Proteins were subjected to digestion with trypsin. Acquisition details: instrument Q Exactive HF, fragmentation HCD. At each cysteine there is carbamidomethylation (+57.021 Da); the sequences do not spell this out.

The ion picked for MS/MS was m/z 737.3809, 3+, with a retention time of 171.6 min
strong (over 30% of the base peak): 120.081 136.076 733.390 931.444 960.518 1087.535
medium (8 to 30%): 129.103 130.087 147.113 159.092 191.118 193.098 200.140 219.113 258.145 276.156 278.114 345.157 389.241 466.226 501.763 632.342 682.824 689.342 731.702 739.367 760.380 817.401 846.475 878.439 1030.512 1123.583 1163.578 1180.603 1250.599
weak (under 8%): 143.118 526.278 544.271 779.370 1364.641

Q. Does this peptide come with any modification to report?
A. Modifications to report: none.

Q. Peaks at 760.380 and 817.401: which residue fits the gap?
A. gap=57.021; residue=glycine (G); residue mass=57.021

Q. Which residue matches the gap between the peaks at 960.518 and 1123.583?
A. The match is tyrosine (Y): gap 163.065, residue mass 163.063.

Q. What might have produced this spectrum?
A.
- FAIGHYAGNVGYNITGWLEK, very high

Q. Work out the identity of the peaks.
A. 147.113 = y1; 276.156 = y2; 389.241 = y3; 632.342 = y5; 733.390 = y6; 846.475 = y7; 960.518 = y8; 1123.583 = y9; 1180.603 = y10; 219.113 = b2; 526.278 = b5; 689.342 = b6; 760.380 = b7; 817.401 = b8; 931.444 = b9; 466.226 = b9++; 1030.512 = b10; 1087.535 = b11; 544.271 = b11++; 1250.599 = b12; 1364.641 = b13; 682.824 = b13++; 739.367 = b14++; 129.103 = y1-H2O; 130.087 = y1-NH3; 258.145 = y2-H2O; 1163.578 = y10-NH3; 191.118 = a2; 731.702 = precursor-NH3+++; 278.114 = internal YN; 345.157 = internal TGW; 120.081 = F immonium; 136.076 = Y immonium; 159.092 = W immonium

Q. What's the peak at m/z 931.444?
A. m/z 931.444 is b9: the first 9 residues (FAIGHYAGN), charge 1+.